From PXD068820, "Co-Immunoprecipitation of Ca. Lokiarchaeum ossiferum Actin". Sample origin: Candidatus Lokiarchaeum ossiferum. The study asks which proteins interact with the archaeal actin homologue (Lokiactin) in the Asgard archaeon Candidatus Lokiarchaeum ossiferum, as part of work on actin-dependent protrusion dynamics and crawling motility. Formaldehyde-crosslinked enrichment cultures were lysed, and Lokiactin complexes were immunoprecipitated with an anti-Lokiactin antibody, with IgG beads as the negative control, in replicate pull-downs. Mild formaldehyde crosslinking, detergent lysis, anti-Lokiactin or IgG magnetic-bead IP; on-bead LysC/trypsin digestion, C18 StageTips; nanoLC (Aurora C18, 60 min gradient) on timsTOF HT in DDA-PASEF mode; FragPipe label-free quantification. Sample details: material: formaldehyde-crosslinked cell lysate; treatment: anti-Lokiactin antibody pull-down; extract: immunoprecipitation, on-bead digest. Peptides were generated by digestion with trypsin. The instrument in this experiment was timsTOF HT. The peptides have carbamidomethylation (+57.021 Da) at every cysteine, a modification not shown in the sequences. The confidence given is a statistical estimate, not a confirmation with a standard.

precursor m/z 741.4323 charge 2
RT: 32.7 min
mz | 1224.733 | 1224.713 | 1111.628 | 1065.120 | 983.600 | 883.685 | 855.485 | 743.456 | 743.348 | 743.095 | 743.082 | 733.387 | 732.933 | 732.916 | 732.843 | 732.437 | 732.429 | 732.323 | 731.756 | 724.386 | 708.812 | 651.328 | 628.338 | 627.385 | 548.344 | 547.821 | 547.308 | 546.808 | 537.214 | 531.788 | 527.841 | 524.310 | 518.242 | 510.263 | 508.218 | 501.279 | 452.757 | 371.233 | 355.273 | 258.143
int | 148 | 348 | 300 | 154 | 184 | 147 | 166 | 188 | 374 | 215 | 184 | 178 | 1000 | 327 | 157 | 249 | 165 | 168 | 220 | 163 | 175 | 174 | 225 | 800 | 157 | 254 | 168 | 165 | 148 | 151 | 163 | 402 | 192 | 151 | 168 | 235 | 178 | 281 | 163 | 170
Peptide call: EKLEEILPTGPKK (probable)
Mods: none
Calculated monoisotopic mass: 1480.8501 Da
Error: -0.0 ppm
Cleavages seen: 3 of 12
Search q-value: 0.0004
Precursor neutral mass: 1480.850 Da
Labelled peaks: b2 (258.143) | b3 (371.233) | b10-H2O++ (546.808) | y10-H2O++ (547.308) | y6 (627.385) | b6-H2O (724.386) | precursor-H2O++ (732.429) | precursor-NH3++ (732.916) | b7 (855.485) | y10 (1111.628) | y11 (1224.713)